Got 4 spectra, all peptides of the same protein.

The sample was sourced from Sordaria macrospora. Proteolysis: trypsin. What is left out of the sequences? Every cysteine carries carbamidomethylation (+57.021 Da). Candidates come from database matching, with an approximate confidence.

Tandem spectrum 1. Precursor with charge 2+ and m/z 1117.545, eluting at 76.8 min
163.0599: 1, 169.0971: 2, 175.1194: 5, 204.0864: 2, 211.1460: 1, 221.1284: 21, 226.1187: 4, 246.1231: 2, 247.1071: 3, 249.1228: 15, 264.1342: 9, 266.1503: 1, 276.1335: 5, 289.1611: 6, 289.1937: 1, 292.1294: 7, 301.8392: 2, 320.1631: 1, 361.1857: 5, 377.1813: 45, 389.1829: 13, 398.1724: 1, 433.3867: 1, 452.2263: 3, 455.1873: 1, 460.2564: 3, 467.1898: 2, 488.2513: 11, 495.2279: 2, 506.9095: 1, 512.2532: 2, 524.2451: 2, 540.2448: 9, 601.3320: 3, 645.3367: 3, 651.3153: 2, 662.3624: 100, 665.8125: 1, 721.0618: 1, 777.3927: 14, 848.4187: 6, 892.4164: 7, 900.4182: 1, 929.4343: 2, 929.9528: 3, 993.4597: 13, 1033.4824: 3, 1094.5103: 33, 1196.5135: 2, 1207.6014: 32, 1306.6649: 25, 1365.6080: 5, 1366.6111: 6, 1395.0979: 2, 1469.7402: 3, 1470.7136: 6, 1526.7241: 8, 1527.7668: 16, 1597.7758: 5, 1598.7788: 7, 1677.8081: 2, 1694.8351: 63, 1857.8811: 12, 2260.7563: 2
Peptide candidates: {"TFQYPAGYVLTTDDPLYNR": "very strong, 99%"}
Matched peaks:
163.0599: 1 = unknown, 169.0971: 2 = int. PA, 175.1194: 5 = y1, 204.0864: 2 = unknown, 211.1460: 1 = int. PL, 221.1284: 21 = a2, 226.1187: 4 = int. PAG, 246.1231: 2 = unknown, 247.1071: 3 = unknown, 249.1228: 15 = b2, 264.1342: 9 = int. QY-CO, 266.1503: 1 = unknown, 276.1335: 5 = int. FQ, 289.1611: 6 = y2, 289.1937: 1 = unknown, 292.1294: 7 = int. QY, 301.8392: 2 = unknown, 320.1631: 1 = unknown, 361.1857: 5 = unknown, 377.1813: 45 = b3, 389.1829: 13 = int. QYP, 398.1724: 1 = unknown, 433.3867: 1 = unknown, 452.2263: 3 = y3, 455.1873: 1 = unknown, 460.2564: 3 = unknown, 467.1898: 2 = unknown, 488.2513: 11 = int. PLYN, 495.2279: 2 = unknown, 506.9095: 1 = unknown, 512.2532: 2 = a4, 524.2451: 2 = unknown, 540.2448: 9 = b4, 601.3320: 3 = int. PAGYVL, 645.3367: 3 = y5-NH3, 651.3153: 2 = unknown, 662.3624: 100 = y5, 665.8125: 1 = unknown, 721.0618: 1 = unknown, 777.3927: 14 = y6, 848.4187: 6 = unknown, 892.4164: 7 = y7, 900.4182: 1 = unknown, 929.4343: 2 = unknown, 929.9528: 3 = unknown, 993.4597: 13 = y8, 1033.4824: 3 = unknown, 1094.5103: 33 = y9, 1196.5135: 2 = unknown, 1207.6014: 32 = y10, 1306.6649: 25 = y11, 1365.6080: 5 = unknown, 1366.6111: 6 = unknown, 1395.0979: 2 = unknown, 1469.7402: 3 = y12, 1470.7136: 6 = unknown, 1526.7241: 8 = y13, 1527.7668: 16 = unknown, 1597.7758: 5 = y14, 1598.7788: 7 = y14 isotope, 1677.8081: 2 = y15-NH3, 1694.8351: 63 = y15, 1857.8811: 12 = y16, 2260.7563: 2 = unknown

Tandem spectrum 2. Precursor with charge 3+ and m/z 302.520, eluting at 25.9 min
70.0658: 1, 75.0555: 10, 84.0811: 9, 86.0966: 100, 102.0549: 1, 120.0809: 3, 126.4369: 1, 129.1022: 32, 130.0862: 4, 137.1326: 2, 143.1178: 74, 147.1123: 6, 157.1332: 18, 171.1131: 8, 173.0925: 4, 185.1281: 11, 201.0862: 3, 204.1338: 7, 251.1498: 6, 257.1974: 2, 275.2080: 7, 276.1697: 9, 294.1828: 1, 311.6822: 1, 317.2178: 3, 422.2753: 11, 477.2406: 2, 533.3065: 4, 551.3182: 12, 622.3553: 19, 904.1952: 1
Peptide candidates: {"GILAEFKK": "very strong, 99%"}
Matched peaks:
70.0658: 1 = unknown, 75.0555: 10 = unknown, 84.0811: 9 = Imm-K-NH3, 86.0966: 100 = Imm-L/I, 102.0549: 1 = Imm-E, 120.0809: 3 = Imm-F, 126.4369: 1 = unknown, 129.1022: 32 = y1-H2O, 130.0862: 4 = y1-NH3, 137.1326: 2 = unknown, 143.1178: 74 = a2, 147.1123: 6 = y1, 157.1332: 18 = int. LA-CO, 171.1131: 8 = b2, 173.0925: 4 = int. AE-CO, 185.1281: 11 = int. LA, 201.0862: 3 = int. AE, 204.1338: 7 = unknown, 251.1498: 6 = unknown, 257.1974: 2 = y2-H2O, 275.2080: 7 = y2, 276.1697: 9 = int. FK, 294.1828: 1 = unknown, 311.6822: 1 = y5++, 317.2178: 3 = unknown, 422.2753: 11 = y3, 477.2406: 2 = unknown, 533.3065: 4 = y4-H2O, 551.3182: 12 = y4, 622.3553: 19 = y5, 904.1952: 1 = unknown

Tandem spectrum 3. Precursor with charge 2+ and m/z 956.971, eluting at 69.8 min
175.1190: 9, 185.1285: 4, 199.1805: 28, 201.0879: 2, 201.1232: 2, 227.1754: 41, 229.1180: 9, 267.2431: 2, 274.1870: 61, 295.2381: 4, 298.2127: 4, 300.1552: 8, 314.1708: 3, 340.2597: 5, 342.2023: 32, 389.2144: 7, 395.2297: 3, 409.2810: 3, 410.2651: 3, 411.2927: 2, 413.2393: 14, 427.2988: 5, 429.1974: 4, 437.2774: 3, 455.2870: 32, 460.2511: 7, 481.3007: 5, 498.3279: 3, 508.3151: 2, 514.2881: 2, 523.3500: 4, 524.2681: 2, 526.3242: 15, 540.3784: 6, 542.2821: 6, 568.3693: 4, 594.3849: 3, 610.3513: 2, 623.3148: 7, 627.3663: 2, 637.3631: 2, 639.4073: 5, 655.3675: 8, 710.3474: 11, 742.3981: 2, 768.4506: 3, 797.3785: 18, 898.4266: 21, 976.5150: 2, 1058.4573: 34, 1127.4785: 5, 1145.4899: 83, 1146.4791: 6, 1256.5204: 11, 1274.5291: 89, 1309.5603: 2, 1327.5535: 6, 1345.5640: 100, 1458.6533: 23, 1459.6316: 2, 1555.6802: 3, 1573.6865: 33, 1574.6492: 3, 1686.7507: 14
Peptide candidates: {"LLLDLAESCTSSYADVR": "very strong, 99%"}
Matched peaks:
175.1190: 9 = y1, 185.1285: 4 = int. LA, 199.1805: 28 = a2, 201.0879: 2 = int. AE, 201.1232: 2 = int. LD-CO, 227.1754: 41 = b2, 229.1180: 9 = int. LD, 267.2431: 2 = unknown, 274.1870: 61 = y2, 295.2381: 4 = unknown, 298.2127: 4 = unknown, 300.1552: 8 = int. DLA, 314.1708: 3 = int. LAE, 340.2597: 5 = b3, 342.2023: 32 = int. LLD, 389.2144: 7 = y3, 395.2297: 3 = unknown, 409.2810: 3 = unknown, 410.2651: 3 = unknown, 411.2927: 2 = unknown, 413.2393: 14 = int. LDLA, 427.2988: 5 = unknown, 429.1974: 4 = int. DLAE, 437.2774: 3 = b4-H2O, 455.2870: 32 = b4, 460.2511: 7 = y4, 481.3007: 5 = unknown, 498.3279: 3 = unknown, 508.3151: 2 = unknown, 514.2881: 2 = unknown, 523.3500: 4 = unknown, 524.2681: 2 = unknown, 526.3242: 15 = unknown, 540.3784: 6 = a5, 542.2821: 6 = unknown, 568.3693: 4 = b5, 594.3849: 3 = unknown, 610.3513: 2 = unknown, 623.3148: 7 = y5, 627.3663: 2 = unknown, 637.3631: 2 = unknown, 639.4073: 5 = b6, 655.3675: 8 = unknown, 710.3474: 11 = y6, 742.3981: 2 = unknown, 768.4506: 3 = b7, 797.3785: 18 = y7, 898.4266: 21 = y8, 976.5150: 2 = unknown, 1058.4573: 34 = y9, 1127.4785: 5 = y10-H2O, 1145.4899: 83 = y10, 1146.4791: 6 = unknown, 1256.5204: 11 = y11-H2O, 1274.5291: 89 = y11, 1309.5603: 2 = unknown, 1327.5535: 6 = y12-H2O, 1345.5640: 100 = y12, 1458.6533: 23 = y13, 1459.6316: 2 = unknown, 1555.6802: 3 = y14-H2O, 1573.6865: 33 = y14, 1574.6492: 3 = unknown, 1686.7507: 14 = y15

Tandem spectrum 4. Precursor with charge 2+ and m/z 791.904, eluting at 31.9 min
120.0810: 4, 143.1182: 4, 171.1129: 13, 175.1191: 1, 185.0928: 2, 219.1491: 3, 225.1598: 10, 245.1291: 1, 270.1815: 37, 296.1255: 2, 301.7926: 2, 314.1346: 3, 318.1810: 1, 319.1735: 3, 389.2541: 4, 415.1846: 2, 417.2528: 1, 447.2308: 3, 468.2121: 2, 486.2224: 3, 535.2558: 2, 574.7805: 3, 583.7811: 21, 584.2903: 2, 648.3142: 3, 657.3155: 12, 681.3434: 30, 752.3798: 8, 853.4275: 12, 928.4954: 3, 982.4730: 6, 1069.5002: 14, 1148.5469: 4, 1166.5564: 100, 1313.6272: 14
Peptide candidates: {"GLVFPSETAPHQGSR": "very strong, 99%"}
Matched peaks:
120.0810: 4 = Imm-F, 143.1182: 4 = a2, 171.1129: 13 = b2, 175.1191: 1 = y1, 185.0928: 2 = int. PS, 219.1491: 3 = unknown, 225.1598: 10 = unknown, 245.1291: 1 = int. FP, 270.1815: 37 = b3, 296.1255: 2 = int. PSE-H2O, 301.7926: 2 = unknown, 314.1346: 3 = int. PSE, 318.1810: 1 = unknown, 319.1735: 3 = y3, 389.2541: 4 = a4, 415.1846: 2 = int. PSET, 417.2528: 1 = b4, 447.2308: 3 = y4, 468.2121: 2 = unknown, 486.2224: 3 = int. PSETA, 535.2558: 2 = y10++, 574.7805: 3 = y11-H2O++, 583.7811: 21 = y11++, 584.2903: 2 = y5, 648.3142: 3 = y12-H2O++, 657.3155: 12 = y12++, 681.3434: 30 = y6, 752.3798: 8 = y7, 853.4275: 12 = y8, 928.4954: 3 = unknown, 982.4730: 6 = y9, 1069.5002: 14 = y10, 1148.5469: 4 = y11-H2O, 1166.5564: 100 = y11, 1313.6272: 14 = y12

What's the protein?
Uncharacterized protein (SMACR_03336, A0A8S8ZG01).